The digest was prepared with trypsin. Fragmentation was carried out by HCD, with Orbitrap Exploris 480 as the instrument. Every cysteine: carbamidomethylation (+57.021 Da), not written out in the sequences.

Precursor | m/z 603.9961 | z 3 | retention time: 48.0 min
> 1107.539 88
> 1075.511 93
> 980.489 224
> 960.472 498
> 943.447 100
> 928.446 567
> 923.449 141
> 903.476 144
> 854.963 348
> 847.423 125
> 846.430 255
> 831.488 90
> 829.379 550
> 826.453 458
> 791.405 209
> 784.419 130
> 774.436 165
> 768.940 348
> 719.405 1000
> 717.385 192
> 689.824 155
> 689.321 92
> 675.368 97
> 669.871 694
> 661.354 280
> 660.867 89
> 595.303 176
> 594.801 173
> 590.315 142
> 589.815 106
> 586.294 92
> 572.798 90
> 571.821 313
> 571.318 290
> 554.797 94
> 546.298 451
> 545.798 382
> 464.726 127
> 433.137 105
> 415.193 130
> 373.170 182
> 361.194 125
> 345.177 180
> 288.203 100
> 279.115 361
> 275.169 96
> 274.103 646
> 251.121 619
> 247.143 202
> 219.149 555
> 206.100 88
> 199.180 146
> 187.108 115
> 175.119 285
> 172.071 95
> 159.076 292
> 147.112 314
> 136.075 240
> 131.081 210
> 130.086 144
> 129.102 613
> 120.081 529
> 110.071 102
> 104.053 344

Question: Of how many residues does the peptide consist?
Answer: A total of 17 residues.

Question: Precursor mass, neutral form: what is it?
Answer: 1808.966 Da, calculated as (m/z − 1.00728) × 3.

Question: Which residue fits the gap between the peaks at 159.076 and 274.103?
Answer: The gap amounts to 115.027; the matching residue is aspartate (D) at residue mass 115.027.

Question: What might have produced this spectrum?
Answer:
#1 TGDVVEGVIRPPKEGEK: 99%

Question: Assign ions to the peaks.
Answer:
129.102: y1-18
130.086: y1-17
131.081: a2
147.112: y1
159.076: b2
274.103: b3
345.177: a4
373.170: b4
590.315: y5
660.867: y12-18^2
661.354: y12-17^2
669.871: y12^2
719.405: y13^2
768.940: y14^2
784.419: y7
826.453: y15^2
854.963: y16^2

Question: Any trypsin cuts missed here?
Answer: Total missed: 1 (after K13).

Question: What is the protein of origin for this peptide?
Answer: Transcription termination factor Rho (rho, A0A412YG08, Bacteroides intestinalis), residues 365 to 381; it is shared, with other genes numbering 2.